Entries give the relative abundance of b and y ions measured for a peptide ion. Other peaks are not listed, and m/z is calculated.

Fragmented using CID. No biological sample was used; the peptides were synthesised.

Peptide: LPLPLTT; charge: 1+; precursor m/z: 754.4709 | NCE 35
221.113; 2 y2
324.228; 9 b3
421.281; 10 b4
431.250; 100 y4
534.365; 19 b5
544.334; 19 y5
635.413; 26 b6
641.387; 12 y6

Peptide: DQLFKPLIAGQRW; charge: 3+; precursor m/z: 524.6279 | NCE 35
205.097; 2 y1
244.093; 24 b2
245.132; 5 y3++
273.643; 3 y4++
309.161; 31 y5++
357.177; 13 b3
361.198; 4 y2
365.200; 2 b6++
365.703; 9 y6++
422.245; 5 y7++
478.284; 13 b8++
489.257; 28 y3
504.245; 18 b4
513.803; 27 b9++
534.819; 9 y9++
542.313; 4 b10++
546.278; 73 y4
606.343; 3 b11++
608.353; 46 y10++
617.315; 54 y5
632.340; 3 b5
664.896; 100 y11++
684.393; 16 b12++
728.925; 2 y12++
729.393; 3 b6
730.399; 16 y6
842.477; 12 b7
843.484; 7 y7
940.536; 3 y8
955.561; 15 b8
1026.598; 2 b9

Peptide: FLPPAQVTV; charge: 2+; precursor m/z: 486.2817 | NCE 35
219.134; 11 y2
261.160; 14 b2
318.202; 30 y3
358.213; 6 b3
446.261; 4 y4
455.265; 6 b4
517.298; 1 y5
526.302; 4 b5
614.351; 4 y6
654.361; 52 b6
711.404; 20 y7
753.429; 21 b7
854.477; 100 b8

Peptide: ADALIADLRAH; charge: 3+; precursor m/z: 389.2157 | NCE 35
187.071; 11 b2
248.653; 13 y4++
258.108; 6 b3
306.167; 2 y5++
341.685; 19 y6++
371.193; 16 b4
398.227; 32 y7++
454.769; 27 y8++
484.277; 3 b5
490.288; 100 y9++
496.299; 2 y4
547.801; 14 y10++
611.326; 3 y5
670.341; 1 b7
682.363; 2 y6

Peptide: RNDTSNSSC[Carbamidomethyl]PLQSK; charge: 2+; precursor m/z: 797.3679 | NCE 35
271.151; 2 b2
386.178; 47 b3
388.170; 11 b7++
453.721; 9 y8++
475.287; 2 y4
487.226; 6 b4
554.259; 9 y10++
572.340; 68 y5
574.258; 6 b5
616.770; 11 b11++
662.296; 9 y12++
688.301; 21 b6
724.315; 30 b13++
732.371; 9 y6
775.333; 57 b7
819.403; 11 y7
862.365; 15 b8
906.435; 4 y8
1020.478; 6 y9
1022.396; 100 b9
1208.558; 45 y11
1232.532; 53 b11
1323.584; 4 y12
1360.591; 34 b12
1437.627; 4 y13
1447.623; 13 b13

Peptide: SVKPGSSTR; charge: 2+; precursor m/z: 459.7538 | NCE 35
175.119; 2 y1
187.108; 2 b2
302.656; 2 y6++
315.203; 2 b3
366.704; 50 y7++
412.255; 2 b4
416.238; 1 y8++
450.231; 5 y4
507.252; 3 y5
604.305; 100 y6
732.400; 6 y7

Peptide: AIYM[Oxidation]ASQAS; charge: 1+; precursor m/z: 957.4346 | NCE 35
495.227; 5 b4
566.264; 12 b5
610.250; 3 y6
653.296; 11 b6
773.313; 10 y7
781.355; 34 b7
852.392; 100 b8

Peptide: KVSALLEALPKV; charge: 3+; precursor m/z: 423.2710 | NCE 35
228.171; 6 b2
228.663; 2 y4++
246.181; 4 y2
264.181; 12 y5++
306.708; 26 b6++
315.203; 2 b3
328.703; 24 y6++
343.234; 100 y3
371.229; 61 b7++
385.245; 26 y7++
386.240; 8 b4
406.747; 54 b8++
441.787; 6 y8++
456.318; 35 y4
463.289; 38 b9++
499.324; 47 b5
511.816; 3 b10++
520.821; 1 y10++
527.355; 62 y5
570.355; 1 y11++
575.863; 43 b11++
612.408; 32 b6
656.398; 23 y6
741.451; 12 b7
769.482; 2 y7
812.488; 14 b8
925.572; 3 b9

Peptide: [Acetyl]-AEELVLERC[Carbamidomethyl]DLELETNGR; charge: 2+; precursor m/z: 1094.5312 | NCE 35
346.183; 1 y3
372.140; 11 b3
447.231; 17 y4
485.224; 15 b4
576.274; 5 y5
584.293; 11 b5
681.825; 28 y11++
689.358; 28 y6
697.377; 2 b6
746.346; 2 y12++
802.888; 3 y13++
806.898; 3 b13++
818.400; 6 y7
826.419; 3 b7
852.423; 4 y14++
908.965; 36 y15++
921.943; 1 b15++
931.484; 94 y8
973.486; 23 y16++
982.520; 10 b8
1007.475; 3 b17++
1038.007; 4 y17++
1046.511; 10 y9
1142.551; 4 b9
1206.542; 16 y10
1257.578; 100 b10
1362.643; 1 y11
1370.662; 11 b11
1499.705; 31 b12
1604.770; 1 y13
1612.789; 8 b13
1703.838; 1 y14
1741.831; 16 b14
1842.879; 1 b15
1956.922; 2 b16

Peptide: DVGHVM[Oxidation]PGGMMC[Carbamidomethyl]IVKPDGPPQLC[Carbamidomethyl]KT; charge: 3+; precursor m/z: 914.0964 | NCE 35
328.147; 1 b6++
408.191; 3 y3
409.183; 20 b4
499.215; 2 b10++
508.251; 31 b5
521.275; 3 y4
556.774; 2 y10++
564.735; 2 b11++
620.821; 10 y11++
644.751; 8 b12++
649.334; 1 y5
655.287; 10 b6
670.356; 8 y12++
701.293; 10 b13++
726.898; 3 y13++
746.387; 3 y6
750.827; 10 b14++
752.340; 5 b7
806.913; 5 y14++
809.361; 6 b8
814.874; 6 b15++
843.439; 40 y7
863.401; 9 b16++
866.383; 9 b9
872.433; 17 y15++
900.461; 46 y8
920.914; 3 b17++
949.425; 3 b18++
966.464; 2 y17++
994.975; 9 y18++
997.423; 5 b10
997.951; 7 b19++
1015.488; 3 y9
1043.501; 20 y19++
1046.478; 1 b20++
1110.507; 9 b21++
1112.541; 57 y10
1117.019; 100 y20++
1128.464; 6 b11
1167.049; 57 b22++
1240.635; 13 y11
1247.064; 7 b23++
1263.593; 6 y23++
1288.494; 5 b12
1311.112; 2 b24++
1313.128; 1 y24++
1339.704; 7 y12
1401.578; 7 b13
1500.647; 11 b14
1612.819; 1 y14

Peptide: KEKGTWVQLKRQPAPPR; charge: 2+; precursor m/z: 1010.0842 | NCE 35
369.224; 4 y3
537.314; 8 y5
544.309; 1 b5
665.373; 9 y6
730.388; 3 b6
738.433; 4 y12++
741.931; 2 b12++
788.957; 3 y13++
817.468; 9 y14++
821.474; 2 y7
825.976; 6 b14++
829.457; 6 b7
874.502; 5 b15++
881.515; 100 y15++
923.028; 4 b16++
946.037; 5 y16++
949.569; 3 y8
957.515; 6 b8
1062.653; 2 y9
1070.599; 4 b9
1190.712; 2 y10
1198.694; 4 b10
1289.780; 1 y11
1354.795; 6 b11
1482.854; 5 b12
1633.928; 4 y14
1650.944; 13 b14
1845.049; 1 b16

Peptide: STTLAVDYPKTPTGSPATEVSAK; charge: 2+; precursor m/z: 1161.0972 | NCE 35
403.219; 3 b4
404.250; 5 y4
474.256; 4 b5
533.293; 4 y5
572.796; 1 y12++
573.324; 6 b6
589.309; 2 b11++
634.341; 7 y6
637.835; 2 b12++
687.367; 5 y14++
688.351; 9 b7
705.378; 2 y7
716.870; 2 b14++
735.894; 5 y15++
760.386; 2 b15++
802.430; 24 y8
808.912; 3 b16++
817.425; 21 y16++
844.430; 1 b17++
851.415; 9 b8
874.939; 5 y17++
889.463; 6 y9
894.954; 1 b18++
924.473; 8 y18++
946.484; 9 y10
948.467; 4 b9
959.991; 6 y19++
1009.010; 4 b20++
1016.534; 6 y20++
1047.532; 5 y11
1052.526; 2 b21++
1067.057; 10 y21++
1076.562; 4 b10
1088.044; 2 b22++
1117.581; 11 y22++
1144.584; 81 y12
1177.610; 19 b11
1245.632; 22 y13
1274.663; 2 b12
1373.727; 9 y14
1375.710; 4 b13
1432.732; 3 b14
1470.780; 100 y15
1519.764; 10 b15
1616.817; 5 b16
1633.843; 37 y16
1687.854; 3 b17
1748.870; 17 y17
1788.901; 2 b18
1847.938; 7 y18
1917.944; 6 b19
1918.976; 9 y19